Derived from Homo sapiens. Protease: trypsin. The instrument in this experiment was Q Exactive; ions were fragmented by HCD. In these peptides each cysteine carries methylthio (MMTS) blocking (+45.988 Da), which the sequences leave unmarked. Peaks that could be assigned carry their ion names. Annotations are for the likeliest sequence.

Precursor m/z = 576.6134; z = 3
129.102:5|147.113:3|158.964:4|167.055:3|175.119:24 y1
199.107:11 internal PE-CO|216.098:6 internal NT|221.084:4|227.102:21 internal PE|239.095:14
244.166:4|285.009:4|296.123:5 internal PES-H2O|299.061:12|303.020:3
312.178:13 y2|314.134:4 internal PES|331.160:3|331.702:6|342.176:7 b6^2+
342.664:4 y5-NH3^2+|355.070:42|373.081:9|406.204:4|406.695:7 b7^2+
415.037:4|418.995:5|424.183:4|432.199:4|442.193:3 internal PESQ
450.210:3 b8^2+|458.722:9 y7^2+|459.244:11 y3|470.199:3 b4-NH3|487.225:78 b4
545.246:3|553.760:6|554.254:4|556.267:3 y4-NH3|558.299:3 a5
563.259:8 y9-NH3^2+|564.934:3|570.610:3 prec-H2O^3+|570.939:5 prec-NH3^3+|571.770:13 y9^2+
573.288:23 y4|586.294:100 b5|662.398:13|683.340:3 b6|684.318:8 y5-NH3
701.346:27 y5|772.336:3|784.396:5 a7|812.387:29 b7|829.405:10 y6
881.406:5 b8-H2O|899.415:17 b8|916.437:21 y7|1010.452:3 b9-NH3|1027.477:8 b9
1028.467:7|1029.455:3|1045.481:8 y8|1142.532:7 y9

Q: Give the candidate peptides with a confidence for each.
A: RNTDVPESQQNFHR (99%)

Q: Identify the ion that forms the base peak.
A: The ion observed at m/z 586.294 is b5. It represents the first 5 residues (RNTDV), charge 1+.